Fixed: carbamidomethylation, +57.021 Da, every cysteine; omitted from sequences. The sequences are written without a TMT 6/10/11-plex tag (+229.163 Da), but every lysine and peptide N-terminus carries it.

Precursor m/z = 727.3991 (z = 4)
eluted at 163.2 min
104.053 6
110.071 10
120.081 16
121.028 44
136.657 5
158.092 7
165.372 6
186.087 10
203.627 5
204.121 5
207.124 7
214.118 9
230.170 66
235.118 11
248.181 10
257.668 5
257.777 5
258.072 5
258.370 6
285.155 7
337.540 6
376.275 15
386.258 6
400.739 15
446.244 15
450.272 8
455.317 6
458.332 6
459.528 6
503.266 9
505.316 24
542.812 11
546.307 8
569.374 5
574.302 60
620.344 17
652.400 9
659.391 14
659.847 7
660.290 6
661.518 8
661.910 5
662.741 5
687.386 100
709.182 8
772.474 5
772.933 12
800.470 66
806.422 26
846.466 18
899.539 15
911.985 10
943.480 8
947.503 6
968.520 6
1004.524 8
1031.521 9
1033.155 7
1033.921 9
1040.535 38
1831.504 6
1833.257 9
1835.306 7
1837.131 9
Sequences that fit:
1) TDGALLVNAMFFKPHWDEK - 0.99
Calculated monoisotopic mass: 2905.5769 Da; Error: -3.3 ppm; Intensity explained: 71%; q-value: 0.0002; Protein match: Serpin H1 (Serpinh1, P19324); Location: 194-212; Protein's organism: Mus musculus; Precursor neutral mass: 2905.567 Da; Order taken from the database: T1-D2, F12-K13
Annotated peaks:
- 687.39: b5
- 800.47: b6
- 230.17: tag ion
- 574.30: b4
- 1040.54: y6
- 806.42: y4
- 505.32: y2
- 846.47: y9++
- 620.34: y3
- 120.08: imm. F
- 446.24: b2
- 899.54: b7
- 376.28: y1
- 659.39: a5
- 772.93: y8++
- 235.12: internal-PH
- 110.07: imm. H
- 186.09: internal-NA
- 911.99: y10++
- 214.12: internal-VN
- 652.40: internal-FFK
- 503.27: b3
- 1004.52: y12++
- 546.31: a4
- 943.48: y5
- 158.09: internal-NA-CO
- 207.12: internal-PH-CO
- 285.16: internal-VNA
- 947.50: y11++
- 104.05: imm. M
- 455.32: internal-KP
- 772.47: a6

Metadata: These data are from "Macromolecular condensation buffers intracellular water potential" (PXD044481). Species sampled: Mus musculus. Proteins were proteolysed with trypsin. Mass spectrometer Q Exactive, fragmentation HCD.